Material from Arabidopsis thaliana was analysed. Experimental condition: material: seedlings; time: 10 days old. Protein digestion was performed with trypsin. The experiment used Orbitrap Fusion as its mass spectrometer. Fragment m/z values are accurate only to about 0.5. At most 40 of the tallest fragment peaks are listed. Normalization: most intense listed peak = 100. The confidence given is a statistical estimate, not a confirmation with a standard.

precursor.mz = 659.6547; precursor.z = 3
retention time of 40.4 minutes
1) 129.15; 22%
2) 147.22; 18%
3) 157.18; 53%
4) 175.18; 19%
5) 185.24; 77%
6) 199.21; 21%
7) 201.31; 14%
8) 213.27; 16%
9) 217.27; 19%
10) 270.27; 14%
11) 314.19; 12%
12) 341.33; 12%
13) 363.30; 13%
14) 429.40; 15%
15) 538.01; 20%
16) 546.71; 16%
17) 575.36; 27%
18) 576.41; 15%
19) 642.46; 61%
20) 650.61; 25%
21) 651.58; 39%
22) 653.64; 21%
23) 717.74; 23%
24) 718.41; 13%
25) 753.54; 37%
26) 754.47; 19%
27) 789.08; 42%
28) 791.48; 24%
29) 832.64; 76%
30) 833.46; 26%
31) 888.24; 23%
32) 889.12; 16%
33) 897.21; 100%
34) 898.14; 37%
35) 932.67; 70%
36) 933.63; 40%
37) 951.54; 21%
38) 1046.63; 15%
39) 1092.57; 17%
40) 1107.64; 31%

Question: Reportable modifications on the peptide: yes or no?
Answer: Yes (carbamidomethylation on C8).

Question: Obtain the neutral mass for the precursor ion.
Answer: 1975.942 Da, the result of (m/z minus 1.00728) times 3.

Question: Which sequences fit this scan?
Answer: LAESAADC[+57.0215]ILTKEPDTDK
Reliability: 99%
Not ruled out: none in contention

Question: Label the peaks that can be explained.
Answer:
129.15	y1-H2O
147.22	y1
157.18	a2
185.24	b2
201.31	b4++
314.19	b3
363.30	y3
575.36	y5
651.58	y11-H2O++
753.54	y13++
789.08	y14++
832.64	y7 or y15++
888.24	y16-H2O++
897.21	y16++
932.67	y17++
1046.63	y9

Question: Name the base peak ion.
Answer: m/z 897.21 is assigned as y16++, that is, the last 16 residues (ESAADCILTKEPDTDK), charge 2+.

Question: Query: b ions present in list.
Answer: b2, b3 and b4.